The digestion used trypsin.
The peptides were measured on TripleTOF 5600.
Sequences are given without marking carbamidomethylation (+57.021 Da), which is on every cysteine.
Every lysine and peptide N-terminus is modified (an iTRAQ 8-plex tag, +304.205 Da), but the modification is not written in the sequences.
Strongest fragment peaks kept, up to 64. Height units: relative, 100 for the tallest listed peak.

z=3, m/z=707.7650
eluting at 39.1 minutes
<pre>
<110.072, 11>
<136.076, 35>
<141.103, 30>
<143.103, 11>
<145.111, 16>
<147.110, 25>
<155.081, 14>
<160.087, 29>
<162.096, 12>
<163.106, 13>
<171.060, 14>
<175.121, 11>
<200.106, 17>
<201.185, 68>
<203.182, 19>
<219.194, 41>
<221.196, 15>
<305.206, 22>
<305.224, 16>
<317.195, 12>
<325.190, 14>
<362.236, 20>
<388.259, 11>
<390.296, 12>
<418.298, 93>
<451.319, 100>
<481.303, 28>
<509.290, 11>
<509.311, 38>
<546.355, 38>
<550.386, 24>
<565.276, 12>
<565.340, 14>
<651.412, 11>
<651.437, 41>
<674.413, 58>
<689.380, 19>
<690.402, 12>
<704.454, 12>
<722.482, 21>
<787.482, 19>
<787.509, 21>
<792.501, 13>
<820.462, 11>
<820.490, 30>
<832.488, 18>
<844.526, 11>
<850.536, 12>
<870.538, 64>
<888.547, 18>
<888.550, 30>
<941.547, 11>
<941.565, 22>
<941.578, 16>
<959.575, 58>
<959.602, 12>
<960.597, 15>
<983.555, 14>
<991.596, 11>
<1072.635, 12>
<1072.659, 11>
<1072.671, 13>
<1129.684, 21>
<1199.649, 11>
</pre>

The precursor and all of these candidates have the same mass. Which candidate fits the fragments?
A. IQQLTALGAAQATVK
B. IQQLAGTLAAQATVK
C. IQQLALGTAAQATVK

IQQLTALGAAQATVK, listed as A. The counts of b and y ions that match are 13 for A, 10 for B and 10 for C.

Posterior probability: 99%
Fragment annotation: y1 = 451.319, b1 = 418.298, b5-H2O = 870.538, b6 = 959.575, b3 = 674.413, y3 = 651.437, b2 = 546.355, y2 = 550.386, b4 = 787.509, y4 = 722.482, b8 = 1129.684, b5 = 888.547, b6-H2O = 941.578, b7 = 1072.671, a1 = 390.296, y5 = 850.536, y4-H2O = 704.454